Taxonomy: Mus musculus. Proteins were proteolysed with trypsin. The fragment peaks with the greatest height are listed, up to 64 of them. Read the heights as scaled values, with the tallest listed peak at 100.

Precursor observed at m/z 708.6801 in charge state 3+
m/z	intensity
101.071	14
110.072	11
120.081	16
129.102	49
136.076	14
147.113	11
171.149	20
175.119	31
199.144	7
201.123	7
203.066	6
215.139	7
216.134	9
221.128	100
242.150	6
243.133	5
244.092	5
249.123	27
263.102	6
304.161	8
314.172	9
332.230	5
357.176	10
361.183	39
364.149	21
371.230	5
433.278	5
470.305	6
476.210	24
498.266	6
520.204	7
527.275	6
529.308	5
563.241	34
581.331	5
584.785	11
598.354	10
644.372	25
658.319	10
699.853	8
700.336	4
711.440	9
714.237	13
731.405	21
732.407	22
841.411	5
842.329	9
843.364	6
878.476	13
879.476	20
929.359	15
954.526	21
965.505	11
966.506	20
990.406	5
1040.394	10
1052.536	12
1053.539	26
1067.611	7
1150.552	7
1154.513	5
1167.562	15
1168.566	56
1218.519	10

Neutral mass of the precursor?
2123.018 Da, which is the difference m/z − 1.00728 multiplied by 3.

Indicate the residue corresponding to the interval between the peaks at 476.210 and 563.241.
Observed difference: 87.031. Matching residue: serine (S). Residue mass: 87.032.

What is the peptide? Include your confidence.
KLEVQLQDLQSKC(+47.98)SDGER
Est. probability: 90%

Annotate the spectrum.
101.071: imm Q, 175.119: y1, 304.161: y2, 357.176: int EVQ, 361.183: y3, 371.230: b3, 476.210: y4, 520.204: y9-H2O++, 563.241: y5, 581.331: b5-NH3, 598.354: b5, 711.440: b6, 714.237: y6, 842.329: y7, 929.359: y8, 954.526: b8, 1040.394: y9-NH3, 1067.611: b9

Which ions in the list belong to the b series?
b3, b5, b6, b8 and b9.